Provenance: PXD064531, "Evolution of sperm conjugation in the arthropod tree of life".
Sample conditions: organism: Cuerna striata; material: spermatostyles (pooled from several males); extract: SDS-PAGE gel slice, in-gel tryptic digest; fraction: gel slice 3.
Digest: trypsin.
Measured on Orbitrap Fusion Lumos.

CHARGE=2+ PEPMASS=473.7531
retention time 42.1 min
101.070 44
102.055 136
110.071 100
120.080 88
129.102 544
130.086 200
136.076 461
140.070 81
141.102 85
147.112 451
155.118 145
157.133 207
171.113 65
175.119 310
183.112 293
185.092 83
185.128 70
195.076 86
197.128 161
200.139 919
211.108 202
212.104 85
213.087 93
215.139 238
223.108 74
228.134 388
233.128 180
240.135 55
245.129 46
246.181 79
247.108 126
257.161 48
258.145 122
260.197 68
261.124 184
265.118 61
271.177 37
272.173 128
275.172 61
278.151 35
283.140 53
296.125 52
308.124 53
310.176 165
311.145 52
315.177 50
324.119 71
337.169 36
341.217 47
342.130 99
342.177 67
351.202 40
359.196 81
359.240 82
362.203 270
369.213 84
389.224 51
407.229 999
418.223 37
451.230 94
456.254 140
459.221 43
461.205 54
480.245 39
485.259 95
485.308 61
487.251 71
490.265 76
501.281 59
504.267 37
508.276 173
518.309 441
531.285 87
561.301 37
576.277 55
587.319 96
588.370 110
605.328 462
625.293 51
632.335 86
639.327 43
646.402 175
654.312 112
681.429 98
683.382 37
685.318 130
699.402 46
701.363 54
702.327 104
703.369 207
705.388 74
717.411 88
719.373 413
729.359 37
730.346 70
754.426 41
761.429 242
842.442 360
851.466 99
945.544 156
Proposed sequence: NLNPTPYK (prob. 0.99)
Modified residues: none
Formula: C43H67N11O13
Calculated mass: 945.4920 Da
Error: -0.4 ppm
Cleavages seen: 6 of 7
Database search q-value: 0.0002
Observed mass: 945.492 Da
Residues whose order the peaks leave open: N1-L2
Interpreted peaks: y1-H2O at 129.102; y1-NH3 at 130.086; immonium Y at 136.076; y1 at 147.112; a2 at 200.139; b2-NH3 at 211.108; b2 at 228.134; y2 at 310.176; b3 at 342.177; y3 at 407.229; internal-PTPY at 459.221; y4-H2O at 490.265; y4 at 508.276; y5-H2O at 587.319; y5 at 605.328; y6-H2O at 701.363; y6 at 719.373